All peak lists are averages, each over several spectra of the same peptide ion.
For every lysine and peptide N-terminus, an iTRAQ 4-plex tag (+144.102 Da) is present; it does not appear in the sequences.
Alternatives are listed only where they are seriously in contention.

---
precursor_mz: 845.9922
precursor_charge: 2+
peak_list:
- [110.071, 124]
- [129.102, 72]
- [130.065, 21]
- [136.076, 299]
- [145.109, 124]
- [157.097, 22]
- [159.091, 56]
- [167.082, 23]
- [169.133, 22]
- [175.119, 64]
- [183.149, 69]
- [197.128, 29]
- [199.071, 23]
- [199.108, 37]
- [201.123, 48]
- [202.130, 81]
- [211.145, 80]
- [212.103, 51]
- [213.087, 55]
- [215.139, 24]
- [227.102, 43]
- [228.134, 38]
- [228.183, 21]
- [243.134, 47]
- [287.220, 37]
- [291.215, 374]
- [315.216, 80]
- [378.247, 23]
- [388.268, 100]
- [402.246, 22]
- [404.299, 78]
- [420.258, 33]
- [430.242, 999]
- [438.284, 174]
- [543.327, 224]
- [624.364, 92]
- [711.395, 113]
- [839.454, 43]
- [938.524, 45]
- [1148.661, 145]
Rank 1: GIDIPLVQSWFK
Chance of being right: 99%
Theoretical neutral mass: 1689.9698 Da | Order not shown by the fragments: P5-L6
Marked peaks: 291.22 y_1, 438.28 y_2, 624.36 y_3, 711.40 y_4, 839.45 y_5, 938.52 y_6, 1148.66 y_8, 202.13 b_1, 315.22 b_2, 430.24 b_3, 543.33 b_4, 287.22 a_2, 402.25 a_3, 183.15 internal-IP-CO, 211.15 internal-IP, 228.13 internal-VQ, 159.09 imm W, 145.11 intact tag

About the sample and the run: Material from Plasmodium falciparum was analysed. Acquired with HCD fragmentation.